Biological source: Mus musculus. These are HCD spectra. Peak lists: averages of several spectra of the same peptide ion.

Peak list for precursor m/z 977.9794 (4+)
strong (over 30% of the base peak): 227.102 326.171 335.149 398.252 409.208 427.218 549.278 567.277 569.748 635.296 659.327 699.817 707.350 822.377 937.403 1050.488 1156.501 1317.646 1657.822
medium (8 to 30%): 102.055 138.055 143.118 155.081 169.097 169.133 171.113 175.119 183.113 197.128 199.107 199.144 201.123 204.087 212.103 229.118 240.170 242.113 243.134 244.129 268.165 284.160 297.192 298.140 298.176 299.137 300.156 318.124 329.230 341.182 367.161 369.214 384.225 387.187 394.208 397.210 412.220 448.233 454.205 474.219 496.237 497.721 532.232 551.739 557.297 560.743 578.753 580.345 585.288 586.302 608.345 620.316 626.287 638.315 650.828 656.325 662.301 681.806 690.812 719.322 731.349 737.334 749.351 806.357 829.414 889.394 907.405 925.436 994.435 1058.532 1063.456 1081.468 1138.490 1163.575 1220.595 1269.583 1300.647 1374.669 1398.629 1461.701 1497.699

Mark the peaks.
175.12	y1
335.15	y2
448.23	y3
549.28	y4
620.32	y5
707.35	y6
822.38	y7
937.40	y8
1050.49	y9
1163.58	y10
1220.60	y11
1317.65	y12
659.33	y12++
1374.67	y13
1461.70	y14
731.35	y14++
1657.82	y16
829.41	y16++
329.23	b2
737.33	b6
1156.50	b11
1269.58	b12
1398.63	b13
1497.70	b14
318.12	y2-NH3
398.25	b3-H3PO4
662.30	b5-H2O
719.32	b6-H2O
806.36	b7-H2O
907.41	b8-H2O
994.44	b9-H2O
1081.47	b10-H2O
1058.53	b11-H3PO4
1138.49	b11-H2O
1300.65	b13-H3PO4
143.12	int GL-CO
155.08	int GP
169.10	int AP
169.13	int PV-CO
171.11	int GL
183.11	int VT-H2O
197.13	int PV
199.11	int PE-CO
199.14	int VV
201.12	int VT
212.10	int GPG
227.10	int PE
229.12	int EV
242.11	int PSG
243.13	int LE
244.13	int VSG
268.17	int VAP
284.16	int PVS
298.14	int APE
299.14	int SGPG
300.16	int GLE
326.17	int PEV
341.18	int PVSG
387.19	int SGLE
397.21	int VAPE
427.22	int PEVT
585.29	int PEVTSA
102.06	imm E

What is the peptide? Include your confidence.
[+144.1021]-LAS[+79.9663]PSGSTSSGLEVVAPEVTSAPVSGPGILDDSATIC[+57.0215]R
Estimated probability: 99%
Competing matches: nothing close

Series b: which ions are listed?
b2, b6, b11, b12, b13 and b14.

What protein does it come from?
Transcription intermediary factor 1-beta (Trim28, Q62318), residues 592 to 629.